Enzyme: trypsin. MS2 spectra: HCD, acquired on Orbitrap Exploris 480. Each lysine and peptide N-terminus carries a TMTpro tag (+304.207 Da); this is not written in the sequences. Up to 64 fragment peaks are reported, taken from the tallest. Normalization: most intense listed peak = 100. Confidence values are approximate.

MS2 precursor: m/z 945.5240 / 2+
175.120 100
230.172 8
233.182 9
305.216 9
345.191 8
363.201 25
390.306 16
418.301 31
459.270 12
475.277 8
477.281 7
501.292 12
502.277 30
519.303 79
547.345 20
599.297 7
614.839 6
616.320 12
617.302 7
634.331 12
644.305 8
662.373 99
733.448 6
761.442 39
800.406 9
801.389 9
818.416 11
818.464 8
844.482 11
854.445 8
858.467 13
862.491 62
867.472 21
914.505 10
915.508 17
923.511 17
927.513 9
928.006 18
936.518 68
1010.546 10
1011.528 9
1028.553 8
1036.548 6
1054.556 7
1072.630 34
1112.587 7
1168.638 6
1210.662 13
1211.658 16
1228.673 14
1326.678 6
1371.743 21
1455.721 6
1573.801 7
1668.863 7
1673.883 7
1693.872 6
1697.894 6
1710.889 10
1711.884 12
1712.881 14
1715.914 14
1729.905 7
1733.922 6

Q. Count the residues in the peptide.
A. The peptide has 14 residues.

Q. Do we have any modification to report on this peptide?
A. No.

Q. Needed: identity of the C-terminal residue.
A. R = arginine.

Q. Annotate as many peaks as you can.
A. y1 (175.120) | y4 (519.303) | y5 (634.331) | y7 (818.416) | y9 (1028.553) | y11 (1228.673) | y11++ (614.839) | b1 (418.301) | b2 (547.345) | b3 (662.373) | b4 (761.442) | b5 (862.491) | b7 (1072.630) | b10 (1371.743) | b13 (1715.914) | b13++ (858.467) | y4-H2O (501.292) | y4-NH3 (502.277) | y5-H2O (616.320) | y5-NH3 (617.302) | y7-H2O (800.406) | y7-NH3 (801.389) | y9-H2O (1010.546) | y9-NH3 (1011.528) | y10-NH3 (1112.587) | y11-H2O (1210.662) | y12-NH3 (1326.678) | y13-NH3 (1455.721) | b5-H2O (844.482) | a1 (390.306) | a4 (733.448) | precursor-H2O++ (936.518) | int(STR) (345.191) | int(PSDSTR) (644.305) | whole tag (305.216) | y11-H2O isotope (1211.658)

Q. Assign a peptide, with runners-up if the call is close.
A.
- IEDVTPIPSDSTRR [secure, 99%]